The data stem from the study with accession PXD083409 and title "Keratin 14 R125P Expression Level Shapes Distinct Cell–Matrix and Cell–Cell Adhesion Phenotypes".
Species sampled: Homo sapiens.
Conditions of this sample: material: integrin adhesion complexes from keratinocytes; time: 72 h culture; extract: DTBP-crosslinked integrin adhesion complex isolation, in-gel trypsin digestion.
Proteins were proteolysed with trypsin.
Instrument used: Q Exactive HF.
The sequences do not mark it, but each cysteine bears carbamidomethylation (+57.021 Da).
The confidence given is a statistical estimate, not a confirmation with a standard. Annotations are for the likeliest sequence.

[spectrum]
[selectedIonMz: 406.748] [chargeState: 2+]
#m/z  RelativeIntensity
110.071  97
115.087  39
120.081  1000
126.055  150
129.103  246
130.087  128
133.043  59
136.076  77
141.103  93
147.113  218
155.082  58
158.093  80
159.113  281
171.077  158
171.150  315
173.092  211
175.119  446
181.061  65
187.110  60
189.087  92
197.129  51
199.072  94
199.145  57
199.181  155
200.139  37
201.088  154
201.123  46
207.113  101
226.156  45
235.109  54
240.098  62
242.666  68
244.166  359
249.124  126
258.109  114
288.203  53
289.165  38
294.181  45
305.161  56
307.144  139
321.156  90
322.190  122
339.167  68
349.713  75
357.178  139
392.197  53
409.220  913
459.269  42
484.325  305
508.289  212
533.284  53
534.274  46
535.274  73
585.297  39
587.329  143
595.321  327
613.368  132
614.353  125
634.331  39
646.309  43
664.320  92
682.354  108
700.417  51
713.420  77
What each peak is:
147.11  y1
244.17  y2
614.35  y5
713.42  y6
199.15  b2
129.10  y1-18
130.09  y1-17
226.16  y2-18
171.15  a2
Suggested sequence: VVEQIPK
Est. probability: 90%
Molecular formula: C37H65N9O11
Matched intensity: 17%
Bond coverage: 4 of 6
Species: Homo sapiens
Residues the ladder does not order: E3-I5